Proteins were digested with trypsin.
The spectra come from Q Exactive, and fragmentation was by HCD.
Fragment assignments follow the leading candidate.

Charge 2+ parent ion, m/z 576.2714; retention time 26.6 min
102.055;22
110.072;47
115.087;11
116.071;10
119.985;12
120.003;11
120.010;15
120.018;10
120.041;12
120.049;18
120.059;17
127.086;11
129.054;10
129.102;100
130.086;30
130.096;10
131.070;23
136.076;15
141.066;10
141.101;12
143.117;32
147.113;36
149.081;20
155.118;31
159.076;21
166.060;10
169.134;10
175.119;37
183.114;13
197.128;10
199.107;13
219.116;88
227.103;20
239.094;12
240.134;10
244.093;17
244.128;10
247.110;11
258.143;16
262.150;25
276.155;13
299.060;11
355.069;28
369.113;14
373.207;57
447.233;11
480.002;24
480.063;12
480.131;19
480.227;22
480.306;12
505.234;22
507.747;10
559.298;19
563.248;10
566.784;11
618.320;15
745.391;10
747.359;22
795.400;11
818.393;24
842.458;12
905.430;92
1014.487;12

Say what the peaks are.
175.119: y1 +R | 505.234: y4 +SEN | 618.320: y5 +I | 747.359: y6 +E | 818.393: y7 +A | 905.430: y8 +S | 247.110: b2 +M(ox)V | 183.114: b2-CH4SO | 120.049: a1 | 219.116: a2 | 240.134: int(VSA-H2O) | 258.143: int(VSA) | 102.055: imm. E

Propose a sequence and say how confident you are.
M(ox)VSAEISENR
Certainty: 0.99

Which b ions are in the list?
b2.

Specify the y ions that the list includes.
y1, y4, y5, y6, y7 and y8.

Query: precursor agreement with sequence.
The calculated m/z equals 576.2717; accordingly, the error equals -0.5 ppm.

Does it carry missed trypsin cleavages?
None present.